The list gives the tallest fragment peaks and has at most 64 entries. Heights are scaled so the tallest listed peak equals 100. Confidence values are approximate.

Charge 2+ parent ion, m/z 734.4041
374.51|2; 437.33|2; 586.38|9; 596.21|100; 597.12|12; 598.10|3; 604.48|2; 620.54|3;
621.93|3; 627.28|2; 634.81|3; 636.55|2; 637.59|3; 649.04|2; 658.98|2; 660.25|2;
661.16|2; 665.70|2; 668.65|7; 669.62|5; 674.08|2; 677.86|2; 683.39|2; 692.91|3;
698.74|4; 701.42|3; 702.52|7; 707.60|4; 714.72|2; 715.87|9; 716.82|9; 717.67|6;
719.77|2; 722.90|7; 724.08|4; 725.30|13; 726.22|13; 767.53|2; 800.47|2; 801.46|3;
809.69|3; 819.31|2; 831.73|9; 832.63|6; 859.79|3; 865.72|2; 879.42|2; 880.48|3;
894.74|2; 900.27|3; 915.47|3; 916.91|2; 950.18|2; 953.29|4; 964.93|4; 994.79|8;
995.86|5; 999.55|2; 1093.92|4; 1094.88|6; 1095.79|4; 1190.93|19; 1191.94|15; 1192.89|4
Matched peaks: {"y6": 668.65, "y7 +Y": 831.73, "y8 +Y": 994.79, "y9 +V": 1093.92, "y10 +P": 1190.93, "y10++": 596.21, "b5": 637.59, "b6 +Y": 800.47, "b5-NH3": 620.54, "b7-NH3": 880.48, "precursor-H2O++": 725.30, "y8 13C": 995.86, "y10 13C": 1191.94}
Peptide candidates:
* NYPVYYPAVLIR, probability 98%
Modified residues: none | Molecular formula: C72H106N16O17 | Matched intensity: 49% | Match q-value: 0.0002 | Observed mass: 1466.794 Da | Residues the ladder does not order: N1-Y2, P7-R12

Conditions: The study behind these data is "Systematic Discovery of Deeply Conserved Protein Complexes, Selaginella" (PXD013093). Biological source: Selaginella moellendorffii. The sample: run type: fraction series; material: green tissue; extract: native protein extract, size exclusion chromatography; fraction: SEC fraction 03. Protein cleavage by trypsin. Analysis was carried out on Orbitrap Fusion Lumos. Fragment tolerance: 0.5 m/z.